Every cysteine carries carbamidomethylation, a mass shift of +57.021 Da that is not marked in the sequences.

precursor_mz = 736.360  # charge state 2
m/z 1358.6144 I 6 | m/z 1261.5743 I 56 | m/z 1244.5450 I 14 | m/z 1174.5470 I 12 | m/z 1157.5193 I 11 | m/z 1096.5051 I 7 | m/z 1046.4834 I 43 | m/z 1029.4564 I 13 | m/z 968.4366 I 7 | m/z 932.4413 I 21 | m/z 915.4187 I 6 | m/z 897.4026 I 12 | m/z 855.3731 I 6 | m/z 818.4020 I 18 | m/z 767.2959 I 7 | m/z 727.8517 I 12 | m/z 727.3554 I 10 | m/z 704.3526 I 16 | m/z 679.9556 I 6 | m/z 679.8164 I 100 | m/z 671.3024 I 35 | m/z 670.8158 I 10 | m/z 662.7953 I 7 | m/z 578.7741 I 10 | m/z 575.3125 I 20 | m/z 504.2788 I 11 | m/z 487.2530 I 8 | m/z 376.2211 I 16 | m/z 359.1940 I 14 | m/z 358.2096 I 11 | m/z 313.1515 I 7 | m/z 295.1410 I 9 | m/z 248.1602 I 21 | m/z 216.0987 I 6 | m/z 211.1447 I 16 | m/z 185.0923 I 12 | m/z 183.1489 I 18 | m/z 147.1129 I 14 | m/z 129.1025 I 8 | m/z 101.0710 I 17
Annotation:
y1 +K	147.1129
y2 +T	248.1602
y3 +Q	376.2211
y4 +Q	504.2788
y5 +A	575.3125
y6 +E	704.3526
y7 +N	818.4020
y8 +N	932.4413
y9 +N	1046.4834
y10 +Q	1174.5470
y11 +S	1261.5743
y12 +P	1358.6144
y12 2+	679.8164
b2 +LP	211.1447
b8	897.4026
b9 +A	968.4366
b10 +Q	1096.5051
y1-H2O	129.1025
y3-H2O	358.2096
y3-NH3	359.1940
y4-NH3	487.2530
y8-NH3	915.4187
y9-NH3	1029.4564
y10-NH3	1157.5193
y10-H2O 2+	578.7741
y11-NH3	1244.5450
y12-H2O 2+	670.8158
y12-NH3 2+	671.3024
a2	183.1489
precursor-H2O 2+	727.3554
precursor-NH3 2+	727.8517
int PS	185.0923
int SQ	216.0987
int PSQ-H2O	295.1410
int PSQ	313.1515
imm. Q	101.0710
First choice: LPSQNNNEAQQTK (firm)
Modifications: none | Formula: C59H98N20O24 | Theoretical neutral mass: 1470.7063 Da | Bond coverage: 12 of 12 | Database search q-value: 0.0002 | From protein: Small ribosomal subunit protein uS9m (MRPS9, P38120) | Organism: Saccharomyces cerevisiae | Measured neutral mass: 1470.705 Da | Residues whose order the peaks leave open: none

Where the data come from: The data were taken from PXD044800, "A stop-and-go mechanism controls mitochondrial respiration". Sample species: Saccharomyces cerevisiae. Sample details: material: mitochondria. The proteins were cleaved with trypsin. Acquisition instrument: Orbitrap Exploris 480.